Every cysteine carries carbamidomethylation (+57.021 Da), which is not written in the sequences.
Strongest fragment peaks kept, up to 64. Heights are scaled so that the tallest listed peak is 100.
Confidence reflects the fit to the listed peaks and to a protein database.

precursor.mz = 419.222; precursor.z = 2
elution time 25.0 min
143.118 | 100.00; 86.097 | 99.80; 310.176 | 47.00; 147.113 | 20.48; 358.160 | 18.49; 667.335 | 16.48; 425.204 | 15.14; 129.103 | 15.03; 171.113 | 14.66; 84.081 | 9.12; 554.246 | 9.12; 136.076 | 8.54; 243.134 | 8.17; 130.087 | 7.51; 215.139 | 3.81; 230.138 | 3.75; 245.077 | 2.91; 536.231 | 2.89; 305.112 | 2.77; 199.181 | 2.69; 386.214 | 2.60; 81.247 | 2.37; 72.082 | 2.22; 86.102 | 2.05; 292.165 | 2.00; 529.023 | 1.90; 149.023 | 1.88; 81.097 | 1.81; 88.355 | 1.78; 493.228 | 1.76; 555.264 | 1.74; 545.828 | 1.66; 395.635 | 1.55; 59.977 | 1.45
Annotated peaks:
y1 +K: 147.113
y2 +Y: 310.176
y3 +D: 425.204
y4 +E: 554.246
y5 +L: 667.335
b2 +GL: 171.113
y1-H2O: 129.103
y1-NH3: 130.087
y2-H2O: 292.165
y4-H2O: 536.231
a2: 143.118
int LE-CO: 215.139
int LE: 243.134
int ED: 245.077
int LED: 358.160
K-NH3 immonium: 84.081
L/I immonium: 86.097
Y immonium: 136.076
Best hit: GLLEDYK, 0.99
Elemental formula: C38H60N8O13 | Calculated mass: 836.4280 Da | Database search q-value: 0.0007 | Organism: Sordaria macrospora | Measured neutral mass: 836.429 Da | Residues whose order the peaks leave open: G1-L2

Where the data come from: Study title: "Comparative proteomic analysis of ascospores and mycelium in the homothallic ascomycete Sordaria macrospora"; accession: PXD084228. Origin (species): Sordaria macrospora. Sample details: genotype: wild type; medium: SWG medium. The enzyme used for digestion was trypsin. The instrument was Q Exactive HF, and the fragmentation method was HCD.